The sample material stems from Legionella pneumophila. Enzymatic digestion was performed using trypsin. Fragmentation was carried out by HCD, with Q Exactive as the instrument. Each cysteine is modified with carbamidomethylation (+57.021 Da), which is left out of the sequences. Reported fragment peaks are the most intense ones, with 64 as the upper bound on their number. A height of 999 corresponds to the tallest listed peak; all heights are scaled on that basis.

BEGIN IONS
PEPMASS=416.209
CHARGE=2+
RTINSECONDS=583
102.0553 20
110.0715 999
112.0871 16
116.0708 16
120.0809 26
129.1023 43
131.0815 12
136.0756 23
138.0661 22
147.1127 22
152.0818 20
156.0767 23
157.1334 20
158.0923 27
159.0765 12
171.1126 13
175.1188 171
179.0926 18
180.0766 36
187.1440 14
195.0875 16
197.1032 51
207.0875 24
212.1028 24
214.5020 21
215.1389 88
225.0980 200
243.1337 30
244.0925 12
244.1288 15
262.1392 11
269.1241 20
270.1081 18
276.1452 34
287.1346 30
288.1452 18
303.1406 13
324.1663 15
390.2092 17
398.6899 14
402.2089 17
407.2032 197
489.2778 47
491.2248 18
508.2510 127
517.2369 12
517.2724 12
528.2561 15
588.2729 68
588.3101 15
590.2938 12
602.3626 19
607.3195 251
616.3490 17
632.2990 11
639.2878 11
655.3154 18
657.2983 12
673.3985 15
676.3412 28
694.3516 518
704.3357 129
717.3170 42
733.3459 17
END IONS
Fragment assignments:
imm. E 102.0553
imm. H 110.0715
imm. R-NH3 112.0871
imm. F 120.0809
y1-NH3 158.0923
y1 175.1188
a2 197.1032
b2-H2O 207.0875
b2 225.0980
internal SVG 244.1288
y2-NH3 287.1346
b3 324.1663
prec-H2O^2 407.2032
y4-NH3 491.2248
y4 508.2510
b5 528.2561
y5-NH3 590.2938
y5 607.3195
b6-H2O 639.2878
b6 657.2983
y6-H2O 676.3412
y6 694.3516
Candidates: {"HSVGFER": 0.99}
PTMs: none
Explained intensity: 72%
Backbone bonds with an ion: 5 of 6
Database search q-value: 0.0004
Precursor neutral mass: 830.403 Da